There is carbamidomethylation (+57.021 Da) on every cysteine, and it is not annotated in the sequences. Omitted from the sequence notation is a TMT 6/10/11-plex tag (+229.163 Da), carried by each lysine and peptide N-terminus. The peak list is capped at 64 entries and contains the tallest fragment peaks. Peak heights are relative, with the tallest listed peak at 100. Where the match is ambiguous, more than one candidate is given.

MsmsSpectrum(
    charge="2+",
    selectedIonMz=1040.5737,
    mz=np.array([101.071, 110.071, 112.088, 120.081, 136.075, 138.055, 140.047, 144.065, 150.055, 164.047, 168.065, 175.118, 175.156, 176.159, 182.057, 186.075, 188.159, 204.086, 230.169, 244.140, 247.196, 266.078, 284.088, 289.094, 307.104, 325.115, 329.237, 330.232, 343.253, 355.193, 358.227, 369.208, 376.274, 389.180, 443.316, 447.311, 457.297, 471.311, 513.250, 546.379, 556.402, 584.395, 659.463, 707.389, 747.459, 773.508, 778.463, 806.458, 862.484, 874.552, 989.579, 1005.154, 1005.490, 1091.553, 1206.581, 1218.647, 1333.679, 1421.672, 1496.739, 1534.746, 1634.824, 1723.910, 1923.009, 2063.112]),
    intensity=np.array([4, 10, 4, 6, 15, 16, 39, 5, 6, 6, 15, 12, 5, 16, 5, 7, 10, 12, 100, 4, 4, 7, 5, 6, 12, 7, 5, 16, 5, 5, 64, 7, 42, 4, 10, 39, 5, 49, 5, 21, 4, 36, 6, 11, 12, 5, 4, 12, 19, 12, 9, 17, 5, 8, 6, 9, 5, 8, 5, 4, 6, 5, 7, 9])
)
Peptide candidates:
- QLLYDNDDTNIVAK | very high, 99%
Formula: C86[13C]8H152N20[15N]2O30; Explained intensity: 60%; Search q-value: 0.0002; Protein match: Neurexin-4 (NEMVEDRAFT_v1g240263, A7RRW5); Position in protein: 1048-1061; Organism: Nematostella vectensis; Precursor neutral mass: 2079.133 Da
Identified fragments: imm. Q (101.071) | imm. Y (136.075) | whole tag (230.169) | a1 (330.232) | b1 (358.227) | y1 (376.274) | a2 (443.316) | y2 (447.311) | b2 (471.311) | y3 (546.379) | a3 (556.402) | b3 (584.395) | y4 (659.463) | b4 (747.459) | y5 (773.508) | b5 (862.484) | y6 (874.552) | y7 (989.579) | b7 (1091.553) | b8 (1206.581) | y9 (1218.647) | y10 (1333.679) | b10 (1421.672) | y11 (1496.739) | b11 (1534.746)

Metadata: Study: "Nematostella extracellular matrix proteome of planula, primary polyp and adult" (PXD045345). Biological source: Nematostella vectensis. Conditions of this sample: material: decellularized mesoglea (extracellular matrix). Digested with trypsin. Spectra from Q Exactive.